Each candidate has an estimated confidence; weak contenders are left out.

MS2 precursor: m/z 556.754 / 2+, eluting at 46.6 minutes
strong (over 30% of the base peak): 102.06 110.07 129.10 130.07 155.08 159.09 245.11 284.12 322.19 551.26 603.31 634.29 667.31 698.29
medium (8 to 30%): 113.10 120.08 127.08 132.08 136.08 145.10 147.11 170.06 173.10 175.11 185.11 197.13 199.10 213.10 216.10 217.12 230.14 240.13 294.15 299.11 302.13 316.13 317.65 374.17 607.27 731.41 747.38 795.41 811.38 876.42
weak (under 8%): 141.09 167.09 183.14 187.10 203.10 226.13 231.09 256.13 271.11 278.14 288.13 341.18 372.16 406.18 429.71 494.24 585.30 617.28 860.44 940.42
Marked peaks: 322.19 (y(2)) | 494.24 (y(4)) | 551.26 (y(5)) | 698.29 (y(6)) | 811.38 (y(7)) | 940.42 (y(8)) | 302.13 (b(3)) | 634.29 (y(6)-CH4SO) | 747.38 (y(7)-CH4SO) | 876.42 (y(8)-CH4SO) | 155.08 (b(2)-H2O) | 284.12 (b(3)-H2O) | 145.10 (a(2)) | 102.06 (imm. E) | 120.08 (imm. F)
Sequence: ATEIM[Oxidation]GGDFR (0.99)
Mods: oxidation on M5
Theoretical neutral mass: 1111.4968 Da
Explained intensity: 37%
Protein match: Fumarate hydratase class II (fumC, O69294)
Measured neutral mass: 1111.493 Da

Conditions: The specimen is from Campylobacter jejuni subsp. jejuni 81116. Recorded for this sample: strain: 81116; genome: CP000814; material: cells; extract: periplasmic proteins (osmotic shock, TCA precipitation); medium: BHI with 5% fetal bovine serum; time: 16-18 h; setting: microaerobic, 37 °C. Digestion: trypsin. Tandem mass spectra were obtained on Q Exactive.